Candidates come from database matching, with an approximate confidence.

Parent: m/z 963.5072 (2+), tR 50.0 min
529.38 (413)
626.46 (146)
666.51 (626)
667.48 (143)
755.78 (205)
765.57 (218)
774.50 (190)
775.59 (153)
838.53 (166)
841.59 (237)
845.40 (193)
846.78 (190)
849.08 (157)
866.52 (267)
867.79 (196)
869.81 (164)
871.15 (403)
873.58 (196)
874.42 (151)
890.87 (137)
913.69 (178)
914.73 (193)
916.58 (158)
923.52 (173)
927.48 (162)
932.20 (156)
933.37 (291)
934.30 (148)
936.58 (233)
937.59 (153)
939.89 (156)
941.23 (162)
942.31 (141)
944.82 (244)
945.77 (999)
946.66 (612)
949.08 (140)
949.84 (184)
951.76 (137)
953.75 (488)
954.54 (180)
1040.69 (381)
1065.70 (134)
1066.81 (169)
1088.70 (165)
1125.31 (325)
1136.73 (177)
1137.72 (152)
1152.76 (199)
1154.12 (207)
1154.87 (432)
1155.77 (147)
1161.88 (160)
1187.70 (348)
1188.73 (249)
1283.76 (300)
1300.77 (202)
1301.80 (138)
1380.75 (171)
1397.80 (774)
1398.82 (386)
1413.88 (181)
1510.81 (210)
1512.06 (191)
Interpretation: TSNLLNENSSSLHGLLAR
Posterior probability: 0.99
Modified residues: none; Chemical formula: C80H136N26O29; Matched intensity: 36%; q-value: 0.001; Observed mass: 1925.000 Da; Order not shown by the fragments: T1-S2, N3-L4, S11-L12, H13-R18
Ion assignments: 529.38 (y5 or b5) | 626.46 (b6-NH3) | 666.51 (y6) | 667.48 (y6 iso1) | 866.52 (y8) | 869.81 (y16++) | 936.58 (y9-NH3) | 937.59 (y9-NH3 iso1) | 953.75 (y9) | 1040.69 (y10) | 1136.73 (y11-H2O) | 1154.87 (y11) | 1155.77 (y11 iso1) | 1283.76 (y12) | 1380.75 (b13-NH3 or y13-NH3) | 1397.80 (y13) | 1398.82 (y13 iso1) | 1510.81 (y14)

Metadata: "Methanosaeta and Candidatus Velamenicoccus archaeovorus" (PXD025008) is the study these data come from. Proteolysis: trypsin. Precursors were fragmented using CID; instrument: LTQ Orbitrap Velos. Low-resolution MS/MS; allow 0.5 m/z on fragment masses.